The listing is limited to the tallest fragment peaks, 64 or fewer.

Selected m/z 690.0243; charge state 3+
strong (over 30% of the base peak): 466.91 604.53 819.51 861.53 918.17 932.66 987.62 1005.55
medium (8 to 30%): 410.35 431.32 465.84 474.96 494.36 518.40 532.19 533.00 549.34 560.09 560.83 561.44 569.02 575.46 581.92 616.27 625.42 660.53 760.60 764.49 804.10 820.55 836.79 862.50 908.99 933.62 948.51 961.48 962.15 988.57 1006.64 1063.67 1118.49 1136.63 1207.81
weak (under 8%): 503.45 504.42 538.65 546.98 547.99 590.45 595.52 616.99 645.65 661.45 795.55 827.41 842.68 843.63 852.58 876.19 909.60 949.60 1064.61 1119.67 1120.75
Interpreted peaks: 410.35 is b7^2; 431.32 is y8^2; 465.84 is y9-H2O^2; 466.91 is b8^2; 474.96 is y9^2; 494.36 is y10-H2O^2; 503.45 is y10^2; 549.34 is y5; 560.83 is b10^2; 569.02 is y11^2; 575.46 is b5; 595.52 is b11-H2O^2; 604.53 is b11^2; 625.42 is y12^2; 660.53 is a6; 760.60 is b14^2; 764.49 is y7; 804.10 is b15^2; 819.51 is b7; 820.55 is b7 isotope; 852.58 is b16-H2O^2; 861.53 is y8; 862.50 is y8 isotope; 908.99 is b17-H2O^2; 918.17 is b17^2; 932.66 is b8; 933.62 is b8 isotope; 948.51 is y9; 949.60 is y9 isotope; 961.48 is b18^2; 1005.55 is y10; 1006.64 is y10 isotope; 1063.67 is b9; 1064.61 is b9 isotope; 1120.75 is b10; 1136.63 is y11; 1207.81 is b11
Shortlist:
- RLAAYLMLMGSPSQSDISK - very high, 99%
PTMs: none
Formula: C89H150N24O28S2
Monoisotopic mass: 2067.0493 Da
Precursor mass error: +0.9 ppm
Bond coverage: 11 of 18
Precursor neutral mass: 2067.051 Da

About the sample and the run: Enzyme: trypsin. MS instrument: LTQ Orbitrap Velos | fragmentation: CID. Fragment masses are of low resolution, good to about 0.5 m/z.